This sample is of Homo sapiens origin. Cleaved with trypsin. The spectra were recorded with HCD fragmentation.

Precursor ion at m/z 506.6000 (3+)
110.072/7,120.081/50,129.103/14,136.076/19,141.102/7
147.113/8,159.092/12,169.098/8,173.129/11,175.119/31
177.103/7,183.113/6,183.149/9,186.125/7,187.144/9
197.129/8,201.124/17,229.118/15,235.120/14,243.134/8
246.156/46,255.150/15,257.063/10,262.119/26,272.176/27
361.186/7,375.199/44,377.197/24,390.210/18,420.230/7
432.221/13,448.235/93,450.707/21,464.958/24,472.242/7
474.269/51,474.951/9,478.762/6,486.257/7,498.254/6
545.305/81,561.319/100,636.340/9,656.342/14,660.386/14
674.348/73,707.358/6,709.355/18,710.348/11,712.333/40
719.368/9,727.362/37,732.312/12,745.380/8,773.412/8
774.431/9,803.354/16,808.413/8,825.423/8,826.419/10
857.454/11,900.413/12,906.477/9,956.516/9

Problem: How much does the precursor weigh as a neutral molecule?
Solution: The expression (m/z − 1.00728) × 3 evaluates to 1516.778 Da.

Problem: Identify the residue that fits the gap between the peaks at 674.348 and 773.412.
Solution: The gap amounts to 99.064; the matching residue is valine (V) at residue mass 99.068.

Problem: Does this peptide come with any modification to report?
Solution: None.

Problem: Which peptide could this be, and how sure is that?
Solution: QTIETATVEAVEAR (99%)

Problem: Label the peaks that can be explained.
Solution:
y5: 545.305
y6: 674.348
y4: 474.269
y2: 246.156
y3: 375.199
b7-H2O: 727.362
y1: 175.119
y6-H2O: 656.342
y7: 773.412
b7: 745.380
b4: 472.242

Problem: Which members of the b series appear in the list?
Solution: b4 and b7.

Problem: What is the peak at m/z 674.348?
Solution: That peak, m/z 674.348, is y6: the last 6 residues (EAVEAR), charge 1+.